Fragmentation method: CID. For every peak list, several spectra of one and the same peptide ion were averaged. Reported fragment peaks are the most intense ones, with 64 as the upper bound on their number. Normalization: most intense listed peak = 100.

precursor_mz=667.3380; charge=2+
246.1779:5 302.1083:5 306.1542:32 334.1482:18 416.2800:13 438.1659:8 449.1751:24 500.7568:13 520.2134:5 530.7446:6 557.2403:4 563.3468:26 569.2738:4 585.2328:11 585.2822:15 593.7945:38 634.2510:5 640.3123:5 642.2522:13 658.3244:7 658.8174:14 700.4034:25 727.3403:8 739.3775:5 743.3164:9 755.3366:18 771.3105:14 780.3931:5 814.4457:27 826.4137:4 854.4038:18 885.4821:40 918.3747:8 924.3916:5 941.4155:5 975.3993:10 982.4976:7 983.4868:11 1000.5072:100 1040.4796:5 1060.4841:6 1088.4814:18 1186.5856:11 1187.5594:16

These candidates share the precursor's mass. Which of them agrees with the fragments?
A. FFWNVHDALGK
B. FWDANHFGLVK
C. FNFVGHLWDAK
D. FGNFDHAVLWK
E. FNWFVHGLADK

Choice B (FWDANHFGLVK). Matched fragment ions of the b and y series: 3 for A, 18 for B, 4 for C, 3 for D and 3 for E.

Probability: 99%
Ion assignments: 1000.5072 = y9, 885.4821 = y8, 593.7945 = y10++, 306.1542 = a2, 814.4457 = y7, 563.3468 = y5, 700.4034 = y6, 449.1751 = b3, 1088.4814 = b9, 334.1482 = b2, 771.3105 = b6, 658.8174 = p-NH3++, 416.2800 = y4, 500.7568 = y9++, 983.4868 = y9-NH3, 1186.5856 = y10, 975.3993 = b8, 743.3164 = a6, 918.3747 = b7, 438.1659 = internal-DANH, 658.3244 = p-H2O++, 982.4976 = y9-H2O, 1060.4841 = a9, 634.2510 = b5, 520.2134 = b4, 246.1779 = y2, 302.1083 = internal-WD